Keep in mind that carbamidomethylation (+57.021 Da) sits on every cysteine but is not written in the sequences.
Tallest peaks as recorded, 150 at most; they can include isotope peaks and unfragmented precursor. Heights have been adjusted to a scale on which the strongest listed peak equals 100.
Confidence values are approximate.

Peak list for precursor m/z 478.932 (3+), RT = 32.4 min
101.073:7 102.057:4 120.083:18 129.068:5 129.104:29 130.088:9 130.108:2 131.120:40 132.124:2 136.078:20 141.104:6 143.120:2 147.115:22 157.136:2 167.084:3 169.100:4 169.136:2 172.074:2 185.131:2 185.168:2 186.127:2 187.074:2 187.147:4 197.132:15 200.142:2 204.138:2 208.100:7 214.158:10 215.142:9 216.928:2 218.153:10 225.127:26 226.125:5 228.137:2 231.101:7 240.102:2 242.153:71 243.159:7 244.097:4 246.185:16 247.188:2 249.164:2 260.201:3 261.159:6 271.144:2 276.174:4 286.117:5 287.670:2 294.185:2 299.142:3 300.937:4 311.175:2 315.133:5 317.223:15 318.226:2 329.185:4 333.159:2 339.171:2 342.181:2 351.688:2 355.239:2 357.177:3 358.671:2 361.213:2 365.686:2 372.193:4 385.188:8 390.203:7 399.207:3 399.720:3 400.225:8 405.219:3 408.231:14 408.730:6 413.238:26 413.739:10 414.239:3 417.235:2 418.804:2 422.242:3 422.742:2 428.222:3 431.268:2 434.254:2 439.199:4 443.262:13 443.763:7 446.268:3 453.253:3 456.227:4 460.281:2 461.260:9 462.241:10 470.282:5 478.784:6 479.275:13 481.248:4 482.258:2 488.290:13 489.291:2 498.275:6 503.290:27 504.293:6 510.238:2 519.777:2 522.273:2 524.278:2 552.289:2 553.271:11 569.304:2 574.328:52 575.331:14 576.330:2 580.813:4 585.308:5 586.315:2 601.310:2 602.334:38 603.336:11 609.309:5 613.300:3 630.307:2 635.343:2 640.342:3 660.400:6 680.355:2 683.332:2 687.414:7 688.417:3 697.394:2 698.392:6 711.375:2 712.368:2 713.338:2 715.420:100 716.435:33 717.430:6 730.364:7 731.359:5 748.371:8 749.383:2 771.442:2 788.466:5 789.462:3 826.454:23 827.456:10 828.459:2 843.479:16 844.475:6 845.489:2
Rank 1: FKEQGGTIAGEGIK (0.99)
Modified residues: none
Bond coverage: 11 of 13
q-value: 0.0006
Protein match: Flavodoxin (ykuP, A0A1D2K8N1)
Measured neutral mass: 1433.774 Da
Stretches of unproven order: F1-K2, Q4-G5
Identified fragments: Imm-Q (101.073), Imm-E (102.057), Imm-F (120.083), y1-H2O (129.104), y1-NH3 (130.088), y1-H2O isotope (130.108), y1 (147.115), y2 (260.201), b2 (276.174), y6^2+ (287.670), y3 (317.223), y3 isotope (318.226), b7-H2O^2+ (365.686), b3 (405.219), y4 (446.268), y5 (503.290), y5 isotope (504.293), y6 (574.328), y6 isotope (575.331), y6 2nd isotope (576.330), y7 (687.414), y7 isotope (688.417), b7-H2O (730.364), b7 (748.371), y8-NH3 (771.442), y8 (788.466), y9 (845.489)
Probably mixed in: APQTVVDVK, 2+, precursor 478.78. Ions: b2 (169.100), y2 (246.185), y3 (361.213), y4 (460.281), y6 (660.400), b7 (711.375)

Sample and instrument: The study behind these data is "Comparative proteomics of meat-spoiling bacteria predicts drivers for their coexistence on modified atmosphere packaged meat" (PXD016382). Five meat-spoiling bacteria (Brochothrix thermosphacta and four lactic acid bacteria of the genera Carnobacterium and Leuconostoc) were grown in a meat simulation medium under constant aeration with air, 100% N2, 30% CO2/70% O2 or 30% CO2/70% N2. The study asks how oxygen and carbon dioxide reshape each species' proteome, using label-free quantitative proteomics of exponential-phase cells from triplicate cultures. The sample: material: bacterial cells; medium: meat simulation medium; time: exponential growth phase. Enzyme used for proteolysis: trypsin. Note that the data were acquired on Q Exactive HF-X with HCD fragmentation.